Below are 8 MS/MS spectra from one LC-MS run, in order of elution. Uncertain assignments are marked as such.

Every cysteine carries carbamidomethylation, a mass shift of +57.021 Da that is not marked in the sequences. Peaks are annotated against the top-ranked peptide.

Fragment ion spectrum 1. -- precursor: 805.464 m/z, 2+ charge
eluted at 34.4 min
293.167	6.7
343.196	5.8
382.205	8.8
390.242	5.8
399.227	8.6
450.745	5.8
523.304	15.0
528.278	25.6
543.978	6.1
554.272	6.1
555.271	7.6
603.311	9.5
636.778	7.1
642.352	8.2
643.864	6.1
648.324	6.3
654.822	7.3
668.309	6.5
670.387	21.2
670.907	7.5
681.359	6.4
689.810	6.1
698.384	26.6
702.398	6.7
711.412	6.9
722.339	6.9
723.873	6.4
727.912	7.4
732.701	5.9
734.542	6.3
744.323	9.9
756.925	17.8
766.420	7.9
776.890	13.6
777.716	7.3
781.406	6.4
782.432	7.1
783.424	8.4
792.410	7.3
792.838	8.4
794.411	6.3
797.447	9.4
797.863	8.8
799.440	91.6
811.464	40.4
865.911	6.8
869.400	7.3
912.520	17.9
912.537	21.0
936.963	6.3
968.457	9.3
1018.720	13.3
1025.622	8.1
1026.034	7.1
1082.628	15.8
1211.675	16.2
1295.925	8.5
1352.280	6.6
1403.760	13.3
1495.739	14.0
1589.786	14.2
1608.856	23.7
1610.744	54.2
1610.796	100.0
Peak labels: [(702.398, "y7"), (799.440, "y8"), (912.520, "y9"), (1025.622, "y10"), (1082.628, "y11"), (1211.675, "y12"), (670.387, "y13++"), (399.227, "b4"), (528.278, "b5"), (698.384, "b7"), (811.464, "b8"), (382.205, "b4-NH3"), (681.359, "b7-NH3")]
Proposed peptides:
1) GVNKEGILPGGLNVSR (strong, 90%)
Precursor neutral mass: 1608.913 Da; Residues whose order the peaks leave open: G1-N3, G10-R16

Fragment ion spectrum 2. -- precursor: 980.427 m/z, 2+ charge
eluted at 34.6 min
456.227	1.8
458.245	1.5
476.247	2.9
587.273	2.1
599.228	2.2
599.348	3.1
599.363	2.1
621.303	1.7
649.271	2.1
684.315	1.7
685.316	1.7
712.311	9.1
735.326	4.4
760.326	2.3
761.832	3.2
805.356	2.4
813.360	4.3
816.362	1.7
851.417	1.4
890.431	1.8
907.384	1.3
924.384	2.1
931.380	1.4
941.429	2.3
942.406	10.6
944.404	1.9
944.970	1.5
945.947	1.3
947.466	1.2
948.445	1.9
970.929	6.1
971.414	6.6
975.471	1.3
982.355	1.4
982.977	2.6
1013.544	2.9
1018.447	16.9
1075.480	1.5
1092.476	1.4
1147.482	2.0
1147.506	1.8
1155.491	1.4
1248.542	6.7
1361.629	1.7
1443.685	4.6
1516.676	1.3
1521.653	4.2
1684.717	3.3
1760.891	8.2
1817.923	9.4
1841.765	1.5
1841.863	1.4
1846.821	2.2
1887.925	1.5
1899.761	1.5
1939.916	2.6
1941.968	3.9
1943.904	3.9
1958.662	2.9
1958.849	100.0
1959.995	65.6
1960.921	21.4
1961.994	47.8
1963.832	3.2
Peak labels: [(476.247, "y5"), (735.326, "y8"), (1018.447, "y11"), (1147.482, "y12"), (1248.542, "y13"), (1361.629, "y14"), (1521.653, "y15"), (1684.717, "y16"), (599.228, "b5"), (712.311, "b6"), (813.360, "b7"), (942.406, "b8"), (924.384, "b8-H2O"), (684.315, "a6"), (971.414, "prec-H2O++")]
Proposed peptides:
1) FGAYCLTEPDAGSDANSGK (strong, 90%)
Precursor neutral mass: 1958.839 Da; Residues whose order the peaks leave open: F1-A3, P9-A11, G12-D14, A15-K19

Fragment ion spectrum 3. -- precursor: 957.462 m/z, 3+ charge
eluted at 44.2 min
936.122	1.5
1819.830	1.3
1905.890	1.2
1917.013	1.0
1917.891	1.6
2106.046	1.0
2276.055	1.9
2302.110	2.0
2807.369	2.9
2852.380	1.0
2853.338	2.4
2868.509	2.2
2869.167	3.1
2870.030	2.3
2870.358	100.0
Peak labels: [(2302.110, "y22"), (1819.830, "b18"), (2276.055, "b22"), (936.122, "prec-CH4SO+++"), (2870.358, "prec")]
Proposed peptides:
1) ICASHAGLTLGEDGATHQVLEDIGM[Oxidation]MK (very weak, 30%)
2) ICASHAGLTLGEDGATHQVLEDIGMM[Oxidation]K (very weak, 30%)
Precursor neutral mass: 2869.364 Da

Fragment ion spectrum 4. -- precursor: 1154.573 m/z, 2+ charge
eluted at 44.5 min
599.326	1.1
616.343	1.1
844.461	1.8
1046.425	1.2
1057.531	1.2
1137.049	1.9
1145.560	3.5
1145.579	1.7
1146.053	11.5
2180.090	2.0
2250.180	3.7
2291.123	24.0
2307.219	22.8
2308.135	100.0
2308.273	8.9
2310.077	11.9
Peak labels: [(2180.090, "y19"), (616.343, "b6"), (844.461, "b8"), (599.326, "b6-NH3"), (1145.560, "prec-H2O++"), (1146.053, "prec-NH3++"), (2308.135, "prec")]
Proposed peptides:
1) QLGFGILDMNYHTKGEDLEK (weak, 60%)
Precursor neutral mass: 2307.131 Da

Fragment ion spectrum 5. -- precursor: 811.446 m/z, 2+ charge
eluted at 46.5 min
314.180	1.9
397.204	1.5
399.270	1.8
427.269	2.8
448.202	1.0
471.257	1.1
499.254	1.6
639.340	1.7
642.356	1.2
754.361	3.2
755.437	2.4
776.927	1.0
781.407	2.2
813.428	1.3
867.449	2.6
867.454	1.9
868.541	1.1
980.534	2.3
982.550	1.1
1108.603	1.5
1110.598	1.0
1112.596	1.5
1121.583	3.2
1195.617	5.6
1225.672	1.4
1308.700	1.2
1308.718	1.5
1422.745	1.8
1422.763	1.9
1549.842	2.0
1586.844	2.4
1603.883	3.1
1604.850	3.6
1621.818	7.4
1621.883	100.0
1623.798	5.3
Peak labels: [(397.204, "y3"), (639.340, "y5"), (754.361, "y6"), (867.449, "y7"), (980.534, "y8"), (1108.603, "y9"), (1195.617, "y10"), (1308.700, "y11"), (1422.745, "y12"), (314.180, "b3"), (427.269, "b4"), (642.356, "b6"), (755.437, "b7"), (868.541, "b8"), (1112.596, "b10"), (1225.672, "b11"), (399.270, "a4"), (1621.883, "prec")]
Proposed peptides:
1) AKNISQLIDELSYK (very strong, 99%)
Precursor neutral mass: 1620.877 Da; Residues whose order the peaks leave open: A1-K2, S12-K14

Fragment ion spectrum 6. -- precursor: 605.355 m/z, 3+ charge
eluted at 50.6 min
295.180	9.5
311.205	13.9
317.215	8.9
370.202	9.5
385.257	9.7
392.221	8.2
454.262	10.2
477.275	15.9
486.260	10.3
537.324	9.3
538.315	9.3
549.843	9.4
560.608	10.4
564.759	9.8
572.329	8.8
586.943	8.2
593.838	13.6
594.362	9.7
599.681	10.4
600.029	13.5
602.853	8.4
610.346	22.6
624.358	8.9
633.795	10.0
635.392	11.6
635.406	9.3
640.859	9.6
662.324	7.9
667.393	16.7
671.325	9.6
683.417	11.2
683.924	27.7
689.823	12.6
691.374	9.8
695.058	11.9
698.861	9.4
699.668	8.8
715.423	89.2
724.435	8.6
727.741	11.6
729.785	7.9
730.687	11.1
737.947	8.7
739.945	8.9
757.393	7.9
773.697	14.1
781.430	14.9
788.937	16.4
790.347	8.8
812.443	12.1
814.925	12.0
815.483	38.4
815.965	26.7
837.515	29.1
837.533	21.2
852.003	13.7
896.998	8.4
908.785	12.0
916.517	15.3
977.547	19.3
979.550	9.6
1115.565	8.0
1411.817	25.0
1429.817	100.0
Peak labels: [(317.215, "y3"), (781.430, "y7"), (977.547, "y9"), (610.346, "y11++"), (1429.817, "y13"), (715.423, "y13++"), (815.483, "y15++"), (837.515, "b8"), (683.417, "y13-CH4SO++"), (667.393, "b13-NH3++"), (599.681, "prec-NH3+++")]
Proposed peptides:
1) LASLPLKNPVM[Oxidation]IGFGIK (strong, 90%)
Precursor neutral mass: 1813.043 Da; Residues whose order the peaks leave open: L1-A2, S3-L4, P5-L6, K7-N8, P9-V10, M11-F14, G15-K17

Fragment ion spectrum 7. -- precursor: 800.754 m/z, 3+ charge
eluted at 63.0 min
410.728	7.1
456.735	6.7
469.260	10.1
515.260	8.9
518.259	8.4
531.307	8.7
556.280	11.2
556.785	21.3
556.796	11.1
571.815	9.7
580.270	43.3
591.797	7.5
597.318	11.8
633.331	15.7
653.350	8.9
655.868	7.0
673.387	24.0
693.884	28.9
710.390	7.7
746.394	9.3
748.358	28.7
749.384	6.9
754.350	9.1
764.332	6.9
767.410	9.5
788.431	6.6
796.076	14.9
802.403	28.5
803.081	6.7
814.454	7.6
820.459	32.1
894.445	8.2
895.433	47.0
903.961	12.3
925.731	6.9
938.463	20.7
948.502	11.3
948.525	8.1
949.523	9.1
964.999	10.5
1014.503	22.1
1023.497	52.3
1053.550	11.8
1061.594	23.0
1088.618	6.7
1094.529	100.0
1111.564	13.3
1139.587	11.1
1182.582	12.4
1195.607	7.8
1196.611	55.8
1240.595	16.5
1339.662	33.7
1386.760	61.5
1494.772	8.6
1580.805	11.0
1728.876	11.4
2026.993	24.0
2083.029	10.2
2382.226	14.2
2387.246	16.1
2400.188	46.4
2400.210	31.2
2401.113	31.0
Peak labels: [(673.387, "y6"), (820.459, "y7"), (410.728, "y7++"), (948.525, "y8"), (1061.594, "y9"), (531.307, "y9++"), (1386.760, "y12"), (693.884, "y12++"), (1014.503, "b8"), (1111.564, "b9"), (556.280, "b9++"), (1240.595, "b10"), (1339.662, "b11"), (1580.805, "b13"), (2026.993, "b17"), (1094.529, "b9-NH3"), (949.523, "y8 iso1")]
Proposed peptides:
1) VSYKPFEYPEVLQFVEAINK (strong, 90%)
Precursor neutral mass: 2399.240 Da; Residues whose order the peaks leave open: V1-Y8, V15-A17, I18-K20

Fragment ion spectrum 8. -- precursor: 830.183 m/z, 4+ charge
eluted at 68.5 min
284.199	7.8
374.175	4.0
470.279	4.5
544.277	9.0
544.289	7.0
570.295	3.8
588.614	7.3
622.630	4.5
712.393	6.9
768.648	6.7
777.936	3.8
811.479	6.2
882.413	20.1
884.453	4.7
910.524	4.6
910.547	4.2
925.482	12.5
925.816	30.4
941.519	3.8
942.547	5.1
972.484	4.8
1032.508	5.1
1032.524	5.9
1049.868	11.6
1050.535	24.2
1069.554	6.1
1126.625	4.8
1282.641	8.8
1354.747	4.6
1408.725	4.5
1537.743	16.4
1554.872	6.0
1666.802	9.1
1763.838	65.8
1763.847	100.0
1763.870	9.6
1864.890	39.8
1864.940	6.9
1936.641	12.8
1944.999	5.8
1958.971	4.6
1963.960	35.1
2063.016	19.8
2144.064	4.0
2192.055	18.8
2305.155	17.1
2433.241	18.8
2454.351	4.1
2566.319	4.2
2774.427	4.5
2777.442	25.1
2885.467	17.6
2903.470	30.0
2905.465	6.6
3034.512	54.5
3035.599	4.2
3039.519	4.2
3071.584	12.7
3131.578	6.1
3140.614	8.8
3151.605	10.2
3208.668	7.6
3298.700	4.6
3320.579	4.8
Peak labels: [(942.547, "y8"), (1537.743, "y13"), (1666.802, "y14"), (1763.838, "y15"), (882.413, "y15++"), (588.614, "y15+++"), (1864.890, "y16"), (1963.960, "y17"), (2063.016, "y18"), (2192.055, "y19"), (2305.155, "y20"), (2433.241, "y21"), (1282.641, "y22++"), (2774.427, "y24"), (925.482, "y24+++"), (2903.470, "y25"), (3034.512, "y26"), (1049.868, "y27+++"), (284.199, "b3"), (544.277, "b5"), (1126.625, "b10"), (1354.747, "b12"), (1554.872, "b14"), (777.936, "b14++"), (712.393, "y6-H2O"), (2885.467, "y25-H2O"), (374.175, "int. IME"), (470.279, "int. PIMK"), (925.816, "y24+++ iso1")]
Proposed peptides:
1) AVIMEPIMKLEVVTPEEYMGDIVGDLNRR (very strong, 99%)
Precursor neutral mass: 3316.703 Da; Residues whose order the peaks leave open: A1-V2, P6-I7, E17-D21, I22-R29

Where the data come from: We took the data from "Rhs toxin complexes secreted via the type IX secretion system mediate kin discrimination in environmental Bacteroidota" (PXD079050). The sample originates from Chryseobacterium nematophagum. Protein digestion was performed with trypsin. Instrument used: timsTOF HT.